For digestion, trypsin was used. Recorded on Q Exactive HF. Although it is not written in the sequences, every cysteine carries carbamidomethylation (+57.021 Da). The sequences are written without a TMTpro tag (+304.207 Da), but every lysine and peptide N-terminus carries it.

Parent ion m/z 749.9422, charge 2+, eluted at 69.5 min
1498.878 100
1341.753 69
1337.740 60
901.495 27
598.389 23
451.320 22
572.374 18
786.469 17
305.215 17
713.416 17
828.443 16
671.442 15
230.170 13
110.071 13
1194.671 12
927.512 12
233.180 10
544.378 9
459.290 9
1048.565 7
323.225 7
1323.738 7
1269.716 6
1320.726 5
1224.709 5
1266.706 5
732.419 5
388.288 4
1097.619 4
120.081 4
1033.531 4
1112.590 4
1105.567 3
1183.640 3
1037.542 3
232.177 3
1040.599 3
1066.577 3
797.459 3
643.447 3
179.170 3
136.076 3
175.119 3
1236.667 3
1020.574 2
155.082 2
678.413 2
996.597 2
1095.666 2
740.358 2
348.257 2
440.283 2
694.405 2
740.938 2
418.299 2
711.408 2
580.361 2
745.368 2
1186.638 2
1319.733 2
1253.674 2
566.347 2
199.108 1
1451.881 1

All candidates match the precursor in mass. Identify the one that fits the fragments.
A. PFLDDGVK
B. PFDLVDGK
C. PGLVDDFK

Chosen: C (PGLVDDFK).

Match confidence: 0.99
Fragment ions:
Imm-F 120.081
whole tag 305.215
y1 451.320
b2 459.290
a3 544.378
b3 572.374
y2 598.389
a4 643.447
b4 671.442
y3 713.416
precursor-H2O^2 740.938
b5 786.469
y4 828.443
b6 901.495
y5 927.512
a7 1020.574
y6 1040.599
b7 1048.565
y7 1097.619
precursor 1498.878